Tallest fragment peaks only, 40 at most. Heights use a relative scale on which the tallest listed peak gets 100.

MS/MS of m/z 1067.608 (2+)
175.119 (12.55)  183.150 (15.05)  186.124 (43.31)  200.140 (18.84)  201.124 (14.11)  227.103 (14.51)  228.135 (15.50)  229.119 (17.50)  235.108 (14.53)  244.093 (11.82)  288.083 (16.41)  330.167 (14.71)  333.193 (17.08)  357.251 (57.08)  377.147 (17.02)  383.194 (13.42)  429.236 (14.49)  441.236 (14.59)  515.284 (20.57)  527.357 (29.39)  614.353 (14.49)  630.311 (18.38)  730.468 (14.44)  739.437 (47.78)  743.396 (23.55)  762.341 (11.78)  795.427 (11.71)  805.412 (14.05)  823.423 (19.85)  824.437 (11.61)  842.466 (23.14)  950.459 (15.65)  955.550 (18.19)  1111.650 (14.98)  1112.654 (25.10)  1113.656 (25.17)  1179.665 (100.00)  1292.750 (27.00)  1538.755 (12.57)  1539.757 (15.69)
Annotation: 357.25 = y3 +PLK, 527.36 = y5 +GL, 739.44 = y7 +PD, 1179.67 = y11, 1292.75 = y12 +I, 229.12 = b2 +VE, 515.28 = b5 +GKT, 630.31 = b6 +D, 743.40 = b7 +L, 842.47 = b8 +V, 955.55 = b9 +I, 795.43 = b15-18^2, 201.12 = a2, 186.12 = GK internal, 227.10 = PE internal, 330.17 = TDL internal, 383.19 = PDGL internal, 429.24 = TDLV internal, 441.24 = PELT internal
Proposed peptide: VEGKTDLVIPELTPDGLPLK [good, 90%]
PTMs: none; Formula: C97H164N22O31; Share of listed intensity explained: 61%; Bond coverage: 9 of 19; Source protein: Leucine-rich repeat domain-containing protein (HMPREF0397_0753, D5RC18); Protein positions: 31-50; Stretches of unproven order: V1-E2, G3-T5, P10-T13, P14-D15, G16-L17, P18-K20

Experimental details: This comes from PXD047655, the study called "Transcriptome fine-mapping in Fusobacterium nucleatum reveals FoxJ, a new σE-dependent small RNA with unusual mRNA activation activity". The sample was sourced from Fusobacterium nucleatum subsp. nucleatum ATCC 23726. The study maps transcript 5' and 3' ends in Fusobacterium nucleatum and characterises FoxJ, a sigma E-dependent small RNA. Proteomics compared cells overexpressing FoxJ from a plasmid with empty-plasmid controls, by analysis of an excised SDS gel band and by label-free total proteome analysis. Conditions of this sample: strain: ATCC 23726; material: cells; genome: NZ_CP028109.1. Protease: trypsin. Run on Orbitrap Fusion, fragmented with HCD.